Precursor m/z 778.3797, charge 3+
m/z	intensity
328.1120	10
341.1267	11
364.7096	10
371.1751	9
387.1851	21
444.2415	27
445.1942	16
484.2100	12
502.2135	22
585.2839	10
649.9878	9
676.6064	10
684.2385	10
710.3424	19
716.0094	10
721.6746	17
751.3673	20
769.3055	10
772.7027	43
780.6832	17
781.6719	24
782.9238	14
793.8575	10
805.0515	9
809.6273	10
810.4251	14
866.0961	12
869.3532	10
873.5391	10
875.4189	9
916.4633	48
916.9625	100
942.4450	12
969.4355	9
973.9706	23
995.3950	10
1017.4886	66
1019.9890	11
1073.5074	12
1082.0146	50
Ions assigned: internal DPN[+0.9840] at 328.1120; b4 at 387.1851; y4 at 444.2415; internal LESD at 445.1942; b5-H2O at 484.2100; b5 at 502.2135; y19^3 at 721.6746; prec-NH3^3 at 772.7027; y14^2 at 810.4251; y16^2 at 916.4633; y16^2 13C at 916.9625; y17^2 at 973.9706; y18^2 at 1017.4886; y19-NH3^2 at 1073.5074; y19^2 at 1082.0146
Assignment: GLESDPN[+0.9840]GTTFILNWDKPAEK
Confidence: 0.85
PTMs: deamidation on N7; Formula: C104H157N25O36; Monoisotopic mass: 2332.1223 Da; Precursor error: -2.2 ppm; Intensity explained: 62%; Cleavages seen: 6 of 20; Order taken from the database: G1-L2, P6-N7, G8-K17, P18-K21

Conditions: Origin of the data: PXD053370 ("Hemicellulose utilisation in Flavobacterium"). Sample from Flavobacterium sp. F52. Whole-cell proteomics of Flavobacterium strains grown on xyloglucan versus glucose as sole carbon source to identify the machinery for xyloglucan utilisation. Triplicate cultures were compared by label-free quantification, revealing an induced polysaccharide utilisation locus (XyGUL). Recorded for this sample: strain: DSM2064 (UW101); material: whole cells; medium: minimal A medium with glucose. Proteolysis: trypsin. Recorded on Orbitrap Fusion.